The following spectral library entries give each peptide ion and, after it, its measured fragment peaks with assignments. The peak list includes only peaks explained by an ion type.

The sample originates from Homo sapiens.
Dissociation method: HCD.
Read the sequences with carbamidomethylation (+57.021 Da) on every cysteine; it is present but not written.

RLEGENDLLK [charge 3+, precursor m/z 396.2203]
112.088 : 6 R-NH3 immonium,
129.103 : 21 y1-H2O,
130.087 : 26 y1-NH3,
147.113 : 49 y1,
159.077 : 8 internal-EG-CO,
169.062 : 6 internal-EG-H2O,
187.072 : 16 internal-EG,
201.124 : 7 internal-DL-CO,
229.119 : 8 internal-DL,
230.078 : 13 internal-ND,
242.199 : 28 a2,
253.166 : 6 b2-NH3,
260.198 : 45 y2,
270.193 : 100 b2,
343.163 : 24 internal-NDL,
371.241 : 20 a3,
373.282 : 22 y3,
381.224 : 5 b3-H2O,
382.214 : 4 b3-NH3,
399.236 : 62 b3,
428.263 : 11 a4,
438.247 : 21 b4-H2O,
456.258 : 82 b4,
488.309 : 22 y4,
557.307 : 16 a5,
567.292 : 8 b5-H2O,
585.306 : 46 b5,
602.353 : 42 y5,
681.334 : 3 b6-H2O,
699.347 : 8 b6,
713.382 : 3 y6-H2O,
714.374 : 6 y6-NH3,
731.394 : 3 y6,
770.408 : 4 y7-H2O,
771.393 : 8 y7-NH3,
788.416 : 6 y7,
796.358 : 5 b7-H2O,
797.351 : 8 b7-NH3,
814.372 : 20 b7
Estimated probability: 99%